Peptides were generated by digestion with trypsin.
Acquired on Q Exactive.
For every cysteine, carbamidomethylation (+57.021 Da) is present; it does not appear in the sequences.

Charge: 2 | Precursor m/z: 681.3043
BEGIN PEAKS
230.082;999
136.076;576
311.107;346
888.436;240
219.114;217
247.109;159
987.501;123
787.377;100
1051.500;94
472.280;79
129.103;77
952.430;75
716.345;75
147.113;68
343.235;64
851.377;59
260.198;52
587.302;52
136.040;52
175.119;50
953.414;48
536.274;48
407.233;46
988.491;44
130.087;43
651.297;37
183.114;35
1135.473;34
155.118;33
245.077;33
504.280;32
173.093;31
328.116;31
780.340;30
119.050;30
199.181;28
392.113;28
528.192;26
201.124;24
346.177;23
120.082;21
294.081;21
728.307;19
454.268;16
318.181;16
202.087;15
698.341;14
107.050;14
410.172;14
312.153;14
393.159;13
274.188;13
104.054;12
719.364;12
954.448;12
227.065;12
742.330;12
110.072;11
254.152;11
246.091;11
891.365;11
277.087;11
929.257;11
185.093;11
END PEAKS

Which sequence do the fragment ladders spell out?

Precursor m/z 681.3043 at 2+ works out to 1360.594 Da neutral mass.

Starting from water plus a proton (19.018), the y series reads from the C-terminus:
y1 147.113: +128.095 = K
y2 260.198: +113.085 = L/I
y3 407.233: +147.035 = M(+15.99)
y4 536.274: +129.041 = E
y5 651.297: +115.023 = D
y6 780.340: +129.043 = E
y7 851.377: +71.037 = A
y8 952.430: +101.053 = T
y9 1051.500: +99.070 = V
From the last y ion to the whole peptide (MH+): 310.10 = a gap that fits M(+15.99) + Y (order open)

b series (read from the N-terminus; start 1.007, a proton):
b2 311.107: +310.100 = a gap that fits M(+15.99) + Y (order open)
b3 410.172: +99.065 = V

These singly charged ions give only part of the sequence: {310.100}VTAEDEM(ox)LK. L = Leu or Ile.

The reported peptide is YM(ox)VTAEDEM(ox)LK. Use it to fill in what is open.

310.100 = YM(ox) (calculated 310.099)
The whole peptide comes to 1360.589 Da, against 1360.594 measured.

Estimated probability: 0.99
What each peak is: 104.054: M immonium | 129.103: y1-H2O | 130.087: y1-NH3 | 136.076: Y immonium | 147.113: y1 | 247.109: b2-CH4SO | 260.198: y2 | 311.107: b2 | 343.235: y3-CH4SO | 346.177: b3-CH4SO | 392.113: DEM(ox) internal | 407.233: y3 | 410.172: b3 | 472.280: y4-CH4SO | 536.274: y4 | 587.302: y5-CH4SO | 651.297: y5 | 716.345: y6-CH4SO | 780.340: y6 | 851.377: y7 | 888.436: y8-CH4SO | 952.430: y8 | 987.501: y9-CH4SO | 1051.500: y9